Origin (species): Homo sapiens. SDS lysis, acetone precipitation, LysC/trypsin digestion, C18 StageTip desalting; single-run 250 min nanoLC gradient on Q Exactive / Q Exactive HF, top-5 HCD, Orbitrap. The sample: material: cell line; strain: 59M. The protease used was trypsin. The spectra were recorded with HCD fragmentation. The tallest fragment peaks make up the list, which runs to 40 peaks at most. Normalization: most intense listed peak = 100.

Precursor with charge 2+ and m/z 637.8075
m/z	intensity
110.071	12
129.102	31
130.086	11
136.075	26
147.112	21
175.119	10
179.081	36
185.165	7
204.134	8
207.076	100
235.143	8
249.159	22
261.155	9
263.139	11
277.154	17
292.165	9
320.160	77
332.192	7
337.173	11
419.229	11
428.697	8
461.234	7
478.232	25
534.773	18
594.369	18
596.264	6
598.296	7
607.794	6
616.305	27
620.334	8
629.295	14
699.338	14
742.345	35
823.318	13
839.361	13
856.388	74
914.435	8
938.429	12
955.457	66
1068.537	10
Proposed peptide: [Carbamyl]-YIVNGSHEANK
Certainty: very high, 99%
Chemical formula: C54H83N17O19 | Calculated mass: 1273.6051 Da | Precursor mass error: -3.7 ppm | Share of listed intensity explained: 77% | Bond coverage: 9 of 10 | Neutral mass: 1273.600 Da | Order taken from the database: G5-S6
Peak assignments:
| m/z | ion |
|---|---|
| 110.071 | immonium H |
| 129.102 | y1-H2O |
| 130.086 | y1-NH3 |
| 136.075 | immonium Y |
| 147.112 | y1 |
| 179.081 | a1 |
| 207.076 | b1 |
| 261.155 | y2 |
| 292.165 | a2 |
| 320.160 | b2 |
| 332.192 | y3 |
| 419.229 | b3 |
| 428.697 | y8 2+ |
| 461.234 | y4 |
| 478.232 | y9 2+ |
| 534.773 | y10 2+ |
| 598.296 | y5 |
| 629.295 | p-NH3 2+ |
| 742.345 | y7 |
| 839.361 | y8-NH3 |
| 856.388 | y8 |
| 938.429 | y9-NH3 |
| 955.457 | y9 |
| 1068.537 | y10 |